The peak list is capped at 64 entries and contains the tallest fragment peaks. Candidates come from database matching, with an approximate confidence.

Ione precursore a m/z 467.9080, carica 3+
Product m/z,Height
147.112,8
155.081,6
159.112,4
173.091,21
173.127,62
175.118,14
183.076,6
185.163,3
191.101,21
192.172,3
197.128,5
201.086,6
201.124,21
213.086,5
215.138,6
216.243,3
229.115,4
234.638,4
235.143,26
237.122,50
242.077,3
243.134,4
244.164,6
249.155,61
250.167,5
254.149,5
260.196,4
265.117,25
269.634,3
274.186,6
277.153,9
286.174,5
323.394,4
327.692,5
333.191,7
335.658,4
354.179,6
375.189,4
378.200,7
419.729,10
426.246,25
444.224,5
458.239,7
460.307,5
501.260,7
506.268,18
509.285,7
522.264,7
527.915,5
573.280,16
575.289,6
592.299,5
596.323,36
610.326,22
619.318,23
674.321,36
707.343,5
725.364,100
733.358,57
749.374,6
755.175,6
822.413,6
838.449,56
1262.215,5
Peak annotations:
ion	m/z
y1 +R	175.118
y2 +V	274.186
y4++ +GH	234.638
y5 +Q	596.323
y6 +E	725.364
y7 +I	838.449
y7++	419.729
y8++ +Y	501.260
b2 +EA	201.086
y6-H2O++	354.179
b2-H2O	183.076
a2	173.091
int(TYI)	378.200
Top hit: EAVTYIEQGHVR (confidence 99%)
PTMs: none
Elemental formula: C61H96N18O20
Monoisotopic mass: 1400.7048 Da
Bonds covered: 8 of 11
Precursor neutral mass: 1400.702 Da
Stretches of unproven order: E1-A2, V3-T4, G9-H10

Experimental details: In terms of species, the sample is from Arabidopsis thaliana. Protease for the digest: trypsin.